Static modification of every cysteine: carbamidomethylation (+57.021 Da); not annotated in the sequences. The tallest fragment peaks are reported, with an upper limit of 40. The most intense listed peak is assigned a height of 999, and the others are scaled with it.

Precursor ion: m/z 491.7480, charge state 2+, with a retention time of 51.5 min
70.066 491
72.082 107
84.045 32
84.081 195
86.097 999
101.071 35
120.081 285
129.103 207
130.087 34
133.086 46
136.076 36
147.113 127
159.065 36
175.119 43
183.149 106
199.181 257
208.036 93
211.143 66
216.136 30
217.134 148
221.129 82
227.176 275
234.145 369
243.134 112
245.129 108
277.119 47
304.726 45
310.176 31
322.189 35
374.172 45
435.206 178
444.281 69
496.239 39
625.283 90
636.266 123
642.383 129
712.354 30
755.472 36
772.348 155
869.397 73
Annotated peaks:
y1: 147.113
y2: 234.145
y4: 496.239
y5: 625.283
y6: 772.348
y7: 869.397
y7++: 435.206
b2: 211.143
y1-H2O: 129.103
y1-NH3: 130.087
y2-H2O: 216.136
a2: 183.149
PF-CO internal: 217.134
PF internal: 245.129
FE internal: 277.119
PFE internal: 374.172
PFEFD internal: 636.266
P immonium: 70.066
E-H2O immonium: 84.045
K-NH3 immonium: 84.081
L/I immonium: 86.097
F immonium: 120.081
Best hit: LPFEFDSK
Reliability: near certain
Molecular formula: C47H67N9O14
Monoisotopic mass: 981.4807 Da
Intensity explained: 72%
Backbone bonds with an ion: 6 of 7
Source protein: Unconventional myosin-Vc (MYO5C, Q9NQX4)
Species: Homo sapiens
Observed mass: 981.481 Da
Residues the ladder does not order: F5-D6

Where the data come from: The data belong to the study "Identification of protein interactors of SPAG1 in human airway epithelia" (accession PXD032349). Biological source: Homo sapiens. The digesting enzyme was trypsin. Data were collected with HCD fragmentation on Q Exactive HF.